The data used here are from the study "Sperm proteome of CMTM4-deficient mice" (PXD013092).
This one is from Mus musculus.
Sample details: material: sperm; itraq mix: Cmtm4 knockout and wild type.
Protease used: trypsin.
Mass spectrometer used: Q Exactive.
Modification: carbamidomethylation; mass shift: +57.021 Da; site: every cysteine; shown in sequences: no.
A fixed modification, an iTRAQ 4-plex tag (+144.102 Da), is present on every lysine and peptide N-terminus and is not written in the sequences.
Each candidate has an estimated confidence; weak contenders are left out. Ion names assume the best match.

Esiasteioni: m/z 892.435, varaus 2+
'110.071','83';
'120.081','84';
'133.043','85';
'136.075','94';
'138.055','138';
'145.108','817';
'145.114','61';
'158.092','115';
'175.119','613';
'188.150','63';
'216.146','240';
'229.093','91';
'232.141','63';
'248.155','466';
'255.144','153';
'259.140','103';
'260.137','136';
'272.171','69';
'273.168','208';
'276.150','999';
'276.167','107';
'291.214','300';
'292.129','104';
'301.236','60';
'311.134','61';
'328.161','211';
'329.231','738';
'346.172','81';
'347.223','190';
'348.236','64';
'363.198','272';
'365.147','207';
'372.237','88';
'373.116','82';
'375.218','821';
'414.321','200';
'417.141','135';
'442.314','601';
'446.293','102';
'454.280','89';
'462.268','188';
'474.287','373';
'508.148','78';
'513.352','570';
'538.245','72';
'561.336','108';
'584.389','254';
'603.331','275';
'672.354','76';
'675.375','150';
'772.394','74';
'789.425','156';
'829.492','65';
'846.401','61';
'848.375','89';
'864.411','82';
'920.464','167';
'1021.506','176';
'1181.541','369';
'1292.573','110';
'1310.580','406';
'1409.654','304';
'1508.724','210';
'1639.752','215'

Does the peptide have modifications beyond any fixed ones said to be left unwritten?
No, none.

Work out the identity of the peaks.
175.12 → y1 +R
276.17 → y2 +T
363.20 → y3 +S
462.27 → y4 +V
561.34 → y5 +V
675.38 → y6 +N
789.43 → y7 +N
920.46 → y8 +M
1021.51 → y9 +T
1181.54 → y10 +C
1310.58 → y11 +E
1409.65 → y12 +V
276.15 → b1 +M
375.22 → b2 +V
474.29 → b3 +V
603.33 → b4 +E
864.41 → b6 +CT
158.09 → y1-NH3
259.14 → y2-NH3
346.17 → y3-NH3
772.39 → y7-NH3
1292.57 → y11-H2O
846.40 → b6-H2O
248.16 → a1
347.22 → a2
446.29 → a3
229.09 → internal NN
328.16 → internal NNV
133.04 → imm. C(cam)
145.11 → whole tag

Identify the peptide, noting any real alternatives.
MVVECTMNNVVSTR
Certainty: 99%

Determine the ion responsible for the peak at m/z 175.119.
mz=175.119; ion=y1; description=the last residue (R), charge 1+

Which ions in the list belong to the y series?
y1, y2, y3, y4, y5, y6, y7, y8, y9, y10, y11 and y12.

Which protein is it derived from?
Fatty acid-binding protein 9 (Fabp9, O08716), residues 114 to 127.